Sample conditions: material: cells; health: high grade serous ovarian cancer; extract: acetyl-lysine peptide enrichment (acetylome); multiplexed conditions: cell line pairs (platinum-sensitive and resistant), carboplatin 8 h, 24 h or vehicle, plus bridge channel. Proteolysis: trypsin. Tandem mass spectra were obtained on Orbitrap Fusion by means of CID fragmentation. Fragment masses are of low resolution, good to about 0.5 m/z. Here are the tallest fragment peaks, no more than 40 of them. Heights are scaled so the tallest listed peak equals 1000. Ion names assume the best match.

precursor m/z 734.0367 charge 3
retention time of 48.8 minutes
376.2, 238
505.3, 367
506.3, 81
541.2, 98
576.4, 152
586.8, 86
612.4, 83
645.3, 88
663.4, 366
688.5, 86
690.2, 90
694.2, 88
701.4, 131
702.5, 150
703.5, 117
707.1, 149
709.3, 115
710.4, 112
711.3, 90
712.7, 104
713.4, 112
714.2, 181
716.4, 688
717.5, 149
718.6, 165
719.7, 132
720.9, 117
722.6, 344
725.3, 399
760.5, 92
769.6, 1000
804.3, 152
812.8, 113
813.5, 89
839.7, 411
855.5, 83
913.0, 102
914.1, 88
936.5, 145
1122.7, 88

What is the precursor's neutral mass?
Subtract 1.00728 from the m/z and multiply the result by 3: 2199.088 Da.

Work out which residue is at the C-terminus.
Residue: lysine (K).

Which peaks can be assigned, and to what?
376.2,y1
505.3,y2
576.4,y3
663.4,y4
709.3,b4
936.5,b6
612.4,b8²⁺
769.6,b11²⁺
812.8,b12²⁺
913.0,b14²⁺
716.4,y5-H2O
760.5,b11-H2O²⁺
506.3,y2 13C
717.5,y5-H2O 13C

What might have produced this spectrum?
(tmt)-NDYSGK(ac)WTDQASAEK(tmt)
Reliability: secure, 99%

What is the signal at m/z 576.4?
Assignment for m/z 576.4: y3, i.e. the last 3 residues (AEK), charge 1+.

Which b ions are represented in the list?
b4, b6, b8, b11, b12 and b14.